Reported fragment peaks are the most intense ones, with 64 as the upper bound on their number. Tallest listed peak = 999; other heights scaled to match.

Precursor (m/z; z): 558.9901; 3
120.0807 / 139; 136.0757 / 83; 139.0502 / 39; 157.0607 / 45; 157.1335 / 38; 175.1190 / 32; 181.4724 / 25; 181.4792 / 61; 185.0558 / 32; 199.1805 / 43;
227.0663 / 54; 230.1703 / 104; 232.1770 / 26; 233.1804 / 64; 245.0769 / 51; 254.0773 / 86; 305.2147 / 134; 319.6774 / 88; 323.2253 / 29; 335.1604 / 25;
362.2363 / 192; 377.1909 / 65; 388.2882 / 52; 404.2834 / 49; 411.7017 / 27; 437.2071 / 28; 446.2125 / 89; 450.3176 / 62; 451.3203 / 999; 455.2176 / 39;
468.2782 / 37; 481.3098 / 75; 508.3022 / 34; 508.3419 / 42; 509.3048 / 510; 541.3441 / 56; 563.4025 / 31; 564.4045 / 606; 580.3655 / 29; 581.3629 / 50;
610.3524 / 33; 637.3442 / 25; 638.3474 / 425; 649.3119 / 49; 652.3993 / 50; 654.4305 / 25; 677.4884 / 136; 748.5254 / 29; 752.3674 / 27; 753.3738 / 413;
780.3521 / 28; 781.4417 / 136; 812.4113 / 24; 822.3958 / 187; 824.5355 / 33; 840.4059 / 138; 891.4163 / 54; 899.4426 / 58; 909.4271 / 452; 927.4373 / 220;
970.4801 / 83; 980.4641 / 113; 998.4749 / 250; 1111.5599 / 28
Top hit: (tmtpro)-GFEDSSALLK(tmtpro)
Confidence: firm, 99%
PTMs: a TMTpro tag on the N-terminus and a TMTpro tag on K10
Elemental formula: C63[13C]14H125N13[15N]4O23
Calculated mass: 1673.9485 Da
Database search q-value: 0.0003
Protein: Deoxyhypusine hydroxylase (Dohh, Q99LN9)
Location: 46-55
Order not shown by the fragments: none
Ion assignments:
y(1)	451.3203
y(2)	564.4045
y(3)	677.4884
y(4)	748.5254
b(1)	362.2363
b(2)	509.3048
b(3)	638.3474
b(4)	753.3738
b(5)	840.4059
b(6)	927.4373
b(7)	998.4749
b(8)	1111.5599
b(5)-H2O	822.3958
b(6)-H2O	909.4271
b(7)-H2O	980.4641
a(2)	481.3098
a(3)	610.3524
a(5)	812.4113
a(6)	899.4426
a(7)	970.4801
ED-H2O internal	227.0663
ED internal	245.0769
F immonium	120.0807
whole tag	305.2147

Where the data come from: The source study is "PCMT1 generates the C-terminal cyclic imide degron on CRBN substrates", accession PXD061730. Species in the dataset: Homo sapiens and Mus musculus. The sample: run type: fraction series; material: hippocampus; tmt channels: wild type and Crbn knockout mice (4 each); fraction: 7. The sample was digested using trypsin. The instrument in this experiment was Orbitrap Eclipse; ions were fragmented by HCD.